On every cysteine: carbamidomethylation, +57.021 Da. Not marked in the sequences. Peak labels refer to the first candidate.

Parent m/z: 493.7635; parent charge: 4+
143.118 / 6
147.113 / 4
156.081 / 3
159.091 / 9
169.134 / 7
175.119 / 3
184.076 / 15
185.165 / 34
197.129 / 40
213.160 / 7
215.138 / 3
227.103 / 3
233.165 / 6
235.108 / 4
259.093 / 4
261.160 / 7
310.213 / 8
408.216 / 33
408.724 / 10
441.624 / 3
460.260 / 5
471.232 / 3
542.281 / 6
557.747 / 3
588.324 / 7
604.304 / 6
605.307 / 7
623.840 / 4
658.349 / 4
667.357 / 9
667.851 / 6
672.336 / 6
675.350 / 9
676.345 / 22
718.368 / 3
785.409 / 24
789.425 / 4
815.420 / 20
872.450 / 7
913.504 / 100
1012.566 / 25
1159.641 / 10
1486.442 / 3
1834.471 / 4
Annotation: y(1) (147.113), y(6)++ (408.724), y(7) (913.504), y(8) (1012.566), y(9) (1159.641), y(10)++ (623.840), y(11)++ (667.357), b(2) (213.160), b(5) (542.281), y(11)-H2O++ (658.349), a(2) (185.165), int VP-CO (169.134), int VP (197.129), int PE (227.103), int SF (235.108), int EE (259.093)
Candidates:
- VIEEAPSSFVPPEMRRK (very high, 99%)
Mods: none; Molecular formula: C87H142N24O26S; Intensity explained: 54%; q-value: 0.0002; Species: Caenorhabditis elegans; Stretches of unproven order: V1-I2, E3-A5, P12-R16

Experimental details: The biological source of the sample is Caenorhabditis elegans. Sample conditions: material: whole worm lysate, RNA bait pulldown; time: gravid adult; medium: NGM plates with E. coli HB101. Enzymatic digestion was performed using trypsin. What were the spectra measured on? Q Exactive. Fragments with a clear isotope pattern were recalculated as singly charged ions.